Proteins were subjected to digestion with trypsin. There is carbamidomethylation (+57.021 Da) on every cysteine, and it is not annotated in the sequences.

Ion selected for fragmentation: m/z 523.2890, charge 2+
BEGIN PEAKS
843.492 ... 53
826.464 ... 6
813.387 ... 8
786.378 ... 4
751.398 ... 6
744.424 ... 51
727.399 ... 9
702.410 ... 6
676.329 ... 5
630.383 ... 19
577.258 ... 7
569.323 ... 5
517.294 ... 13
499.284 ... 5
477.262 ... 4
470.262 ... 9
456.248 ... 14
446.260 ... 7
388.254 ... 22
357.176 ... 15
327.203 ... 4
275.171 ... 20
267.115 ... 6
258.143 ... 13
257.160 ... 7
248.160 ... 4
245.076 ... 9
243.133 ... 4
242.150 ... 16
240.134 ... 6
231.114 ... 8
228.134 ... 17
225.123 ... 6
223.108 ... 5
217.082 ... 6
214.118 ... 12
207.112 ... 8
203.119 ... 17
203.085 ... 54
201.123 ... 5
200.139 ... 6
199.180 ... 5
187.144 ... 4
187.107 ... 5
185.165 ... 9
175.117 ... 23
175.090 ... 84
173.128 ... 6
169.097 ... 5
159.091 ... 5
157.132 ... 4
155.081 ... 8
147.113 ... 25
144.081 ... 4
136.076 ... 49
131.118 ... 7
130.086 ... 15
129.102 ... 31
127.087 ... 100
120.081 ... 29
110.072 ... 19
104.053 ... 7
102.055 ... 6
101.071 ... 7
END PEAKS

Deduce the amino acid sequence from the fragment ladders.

Precursor m/z = 523.2890, charge = 2+, neutral mass = 1044.563 Da.

y ions: C-terminus first, starting mass water plus a proton (19.018):
y1 147.113: +128.095 = K
y2 275.171: +128.058 = Q
y3 388.254: +113.083 = L/I
y4 517.294: +129.040 = a mass that would fit E
y5 630.383: +113.089 = L/I
y6 744.424: +114.041 = N
y7 843.492: +99.068 = V
Difference between MH+ and the last y ion: 202.08 = a gap (could be A + M, or D + S, or T + T, in either order)

Together the steps give [gap 202.08]VNL[gap 129.040]LQK, with each open stretch written as its mass. L = Leu or Ile.

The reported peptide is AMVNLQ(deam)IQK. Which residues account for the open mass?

202.08 = AM (calculated 202.078)
129.040 = Q(deam) (calculated 129.043)
Calculated mass 1044.564 Da; observed 1044.563 Da.

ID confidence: 0.99
Annotation: 175.090: a2; 203.085: b2; 843.492: y7; 744.424: y6; 129.102: y1-H2O; 147.113: y1; 388.254: y3; 275.171: y2; 630.383: y5; 228.134: internal NL; 242.150: internal IQ; 357.176: internal NLQ(deam); 130.086: y1-NH3; 456.248: internal VNLQ(deam); 258.143: y2-NH3; 517.294: y4; 214.118: internal VN; 727.399: y6-NH3; 470.262: internal NLQ(deam)I; 231.114: internal MV; 104.053: imm. M; 101.071: imm. Q; 257.160: y2-H2O; 200.139: internal NL-CO; 826.464: y7-NH3; 499.284: y4-H2O; 327.203: internal VNL; 243.133: internal LQ(deam)